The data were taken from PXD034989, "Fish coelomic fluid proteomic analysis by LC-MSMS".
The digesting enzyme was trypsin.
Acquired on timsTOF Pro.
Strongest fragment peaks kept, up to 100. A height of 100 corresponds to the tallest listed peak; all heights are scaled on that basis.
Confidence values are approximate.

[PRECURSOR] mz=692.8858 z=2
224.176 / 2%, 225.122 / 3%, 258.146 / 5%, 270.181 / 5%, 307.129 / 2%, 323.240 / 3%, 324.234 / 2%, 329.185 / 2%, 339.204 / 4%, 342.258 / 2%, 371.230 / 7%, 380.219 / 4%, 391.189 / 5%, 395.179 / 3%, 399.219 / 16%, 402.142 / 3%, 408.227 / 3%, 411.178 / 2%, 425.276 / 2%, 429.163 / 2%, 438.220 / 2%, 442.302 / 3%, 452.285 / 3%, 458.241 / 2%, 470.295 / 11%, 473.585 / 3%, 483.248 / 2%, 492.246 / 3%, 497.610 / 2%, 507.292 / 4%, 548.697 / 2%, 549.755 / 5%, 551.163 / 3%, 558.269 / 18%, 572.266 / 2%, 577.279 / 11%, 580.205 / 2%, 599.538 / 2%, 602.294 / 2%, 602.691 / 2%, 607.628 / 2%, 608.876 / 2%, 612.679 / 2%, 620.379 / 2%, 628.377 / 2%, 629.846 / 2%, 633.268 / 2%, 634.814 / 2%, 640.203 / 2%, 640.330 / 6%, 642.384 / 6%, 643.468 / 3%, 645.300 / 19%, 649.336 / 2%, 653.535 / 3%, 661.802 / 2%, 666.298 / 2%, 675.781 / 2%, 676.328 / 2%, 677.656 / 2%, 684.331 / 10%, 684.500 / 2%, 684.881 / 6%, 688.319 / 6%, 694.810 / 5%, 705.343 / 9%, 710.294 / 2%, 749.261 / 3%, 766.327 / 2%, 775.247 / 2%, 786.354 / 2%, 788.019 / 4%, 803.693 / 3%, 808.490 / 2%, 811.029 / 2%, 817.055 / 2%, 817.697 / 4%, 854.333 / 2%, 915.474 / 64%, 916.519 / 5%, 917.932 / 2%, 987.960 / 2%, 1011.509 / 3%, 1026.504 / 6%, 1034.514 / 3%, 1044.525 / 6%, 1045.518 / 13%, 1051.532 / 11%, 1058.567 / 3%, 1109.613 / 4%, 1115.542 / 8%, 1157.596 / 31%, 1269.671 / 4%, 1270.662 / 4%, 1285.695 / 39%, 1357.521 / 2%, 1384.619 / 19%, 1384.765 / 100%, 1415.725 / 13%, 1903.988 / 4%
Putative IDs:
#1 VKLEPLQSVDEK (confidence 99%)
PTMs: none | Chemical formula: C61H105N15O21 | Share of listed intensity explained: 50% | Cleavages seen: 7 of 11
Peak annotations:
* 258.146 = y2-H2O
* 323.240 = b3-H2O
* 339.204 = internal-PLQ
* 371.230 = internal-KLE
* 442.302 = a4
* 452.285 = b4-H2O
* 458.241 = y8^2
* 470.295 = b4
* 577.279 = y5
* 640.330 = internal-PLQSVD
* 688.319 = y6-NH3
* 705.343 = y6
* 808.490 = b7
* 915.474 = y8
* 1026.504 = y9-H2O
* 1044.525 = y9
* 1109.613 = b10
* 1157.596 = y10
* 1285.695 = y11
* 1384.765 = prec